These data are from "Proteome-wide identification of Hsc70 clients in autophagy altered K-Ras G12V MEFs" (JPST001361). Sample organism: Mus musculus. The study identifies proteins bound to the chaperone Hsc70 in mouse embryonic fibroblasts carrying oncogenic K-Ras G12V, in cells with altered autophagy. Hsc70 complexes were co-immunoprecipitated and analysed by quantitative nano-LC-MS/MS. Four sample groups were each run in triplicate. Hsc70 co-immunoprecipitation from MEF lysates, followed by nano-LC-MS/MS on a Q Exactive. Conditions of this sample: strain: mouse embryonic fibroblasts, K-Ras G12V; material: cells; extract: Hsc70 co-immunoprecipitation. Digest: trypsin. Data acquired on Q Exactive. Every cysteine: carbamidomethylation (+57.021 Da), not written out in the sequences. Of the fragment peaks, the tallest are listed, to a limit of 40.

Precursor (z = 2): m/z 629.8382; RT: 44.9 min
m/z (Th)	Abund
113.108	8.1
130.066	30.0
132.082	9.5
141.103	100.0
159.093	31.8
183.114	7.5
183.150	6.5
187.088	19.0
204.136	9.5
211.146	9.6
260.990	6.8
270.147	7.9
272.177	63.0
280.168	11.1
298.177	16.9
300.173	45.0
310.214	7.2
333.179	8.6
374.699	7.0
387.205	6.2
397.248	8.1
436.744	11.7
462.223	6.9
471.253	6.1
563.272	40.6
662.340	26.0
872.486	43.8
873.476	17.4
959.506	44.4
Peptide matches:
* IWSPLVTEEGK (confident, 99%)
Calculated mass: 1257.6605 Da
Explained intensity: 65%
From protein: PDZ and LIM domain protein 1 (Pdlim1, O70400)
Location: 88-98
Neutral mass: 1257.662 Da
Annotation: 159.093 is imm. W | 183.150 is int(PL-CO) | 204.136 is y(2) | 211.146 is int(PL) | 272.177 is a(2) | 280.168 is int(SPL-H2O) | 298.177 is int(SPL) | 300.173 is b(2) | 310.214 is int(PLV) | 333.179 is y(3) | 387.205 is b(3) | 397.248 is int(SPLV) | 436.744 is y(8)²⁺ | 462.223 is y(4) | 471.253 is y(9)-H2O²⁺ | 563.272 is y(5) | 662.340 is y(6) | 872.486 is y(8) | 959.506 is y(9)